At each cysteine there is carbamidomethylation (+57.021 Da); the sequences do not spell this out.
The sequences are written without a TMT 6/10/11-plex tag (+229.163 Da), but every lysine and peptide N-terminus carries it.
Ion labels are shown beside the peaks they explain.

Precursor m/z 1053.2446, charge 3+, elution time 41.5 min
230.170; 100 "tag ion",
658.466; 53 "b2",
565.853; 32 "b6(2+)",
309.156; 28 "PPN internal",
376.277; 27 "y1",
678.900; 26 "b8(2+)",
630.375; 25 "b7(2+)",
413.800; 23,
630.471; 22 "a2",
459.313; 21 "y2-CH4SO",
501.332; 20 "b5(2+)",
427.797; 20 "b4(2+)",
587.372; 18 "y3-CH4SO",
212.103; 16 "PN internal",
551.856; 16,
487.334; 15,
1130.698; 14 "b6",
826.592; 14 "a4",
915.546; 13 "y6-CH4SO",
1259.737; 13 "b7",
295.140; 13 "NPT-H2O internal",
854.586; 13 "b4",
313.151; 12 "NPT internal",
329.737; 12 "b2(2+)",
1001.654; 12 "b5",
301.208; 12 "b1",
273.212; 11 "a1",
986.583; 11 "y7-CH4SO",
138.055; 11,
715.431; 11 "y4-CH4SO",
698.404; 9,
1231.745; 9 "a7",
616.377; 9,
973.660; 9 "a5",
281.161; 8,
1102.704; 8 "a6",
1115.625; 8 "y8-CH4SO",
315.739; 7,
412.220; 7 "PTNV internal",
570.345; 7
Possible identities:
#1 AKPVFEEPPNPTNVEASLQQM[Oxidation]K (90%)
Modifications: oxidation on M21; Formula: C132[13C]12H232N31[15N]3O42S; Theoretical neutral mass: 3156.7098 Da; Share of listed intensity explained: 85%; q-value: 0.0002; Protein: Tropomodulin-2 (Tmod2, P70566); Location: 172-193; Organism: Rattus norvegicus; Stretches of unproven order: P3-V4, P9-M21

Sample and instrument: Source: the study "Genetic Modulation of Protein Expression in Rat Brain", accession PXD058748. Organism: Rattus norvegicus. Conditions of this sample: material: whole brain. The protein sample was treated with trypsin for digestion. The spectra come from Orbitrap Fusion, and fragmentation was by HCD.